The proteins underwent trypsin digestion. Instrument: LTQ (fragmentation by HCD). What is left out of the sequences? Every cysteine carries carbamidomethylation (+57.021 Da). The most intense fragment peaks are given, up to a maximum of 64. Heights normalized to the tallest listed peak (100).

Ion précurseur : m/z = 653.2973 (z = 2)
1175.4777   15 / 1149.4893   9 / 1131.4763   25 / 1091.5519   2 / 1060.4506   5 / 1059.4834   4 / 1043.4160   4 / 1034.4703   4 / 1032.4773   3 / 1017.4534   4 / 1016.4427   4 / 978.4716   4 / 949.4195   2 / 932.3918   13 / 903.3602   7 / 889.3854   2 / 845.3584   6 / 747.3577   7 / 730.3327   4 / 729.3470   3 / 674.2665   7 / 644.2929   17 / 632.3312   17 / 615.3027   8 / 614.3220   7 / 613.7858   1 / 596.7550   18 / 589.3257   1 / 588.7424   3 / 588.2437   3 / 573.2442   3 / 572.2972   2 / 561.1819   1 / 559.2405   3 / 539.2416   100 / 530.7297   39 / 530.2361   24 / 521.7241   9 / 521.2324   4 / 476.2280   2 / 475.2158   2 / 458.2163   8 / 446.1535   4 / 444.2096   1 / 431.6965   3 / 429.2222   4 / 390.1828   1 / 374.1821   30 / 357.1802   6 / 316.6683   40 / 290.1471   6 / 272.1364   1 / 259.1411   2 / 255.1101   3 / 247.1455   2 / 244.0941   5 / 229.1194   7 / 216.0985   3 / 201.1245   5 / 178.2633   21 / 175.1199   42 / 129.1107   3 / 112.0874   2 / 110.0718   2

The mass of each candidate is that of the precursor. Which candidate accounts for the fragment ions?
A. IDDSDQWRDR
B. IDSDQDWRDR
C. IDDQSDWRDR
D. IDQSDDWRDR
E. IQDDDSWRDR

D - IDQSDDWRDR. Matched b and y ions: 9 for A, 12 for B, 12 for C, 17 for D and 10 for E.

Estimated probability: 99%
Assignments:
y8²⁺ 539.2416
y1 175.1199
y8-NH3²⁺ 530.7297
y5²⁺ 374.1821
b9 1131.4763
y8-H2O²⁺ 530.2361
y9²⁺ 596.7550
y4 632.3312
parent-H2O²⁺ 644.2929
y9-NH3 1175.4777
y7-NH3 932.3918
int. DWR 458.2163
y4-NH3 615.3027
b6 674.2665
y4-H2O 614.3220
b2 229.1194
y5 747.3577
y2 290.1471
b3 357.1802
y6-NH3 845.3584
int. DQ 244.0941
y8-NH3 1060.4506
a2 201.1245
int. DQSD 446.1535
y5-NH3 730.3327
y3-NH3 429.2222
b8+i 1017.4534
b8 1016.4427
y6²⁺ 431.6965
y9-NH3²⁺+i 588.7424
y9-NH3²⁺ 588.2437
int. DDWR 573.2442
b5 559.2405
int. QS 216.0985
y5-H2O 729.3470
y7 949.4195
y7²⁺ 475.2158
imm(R-NH3) 112.0874
b4 444.2096
y2-H2O 272.1364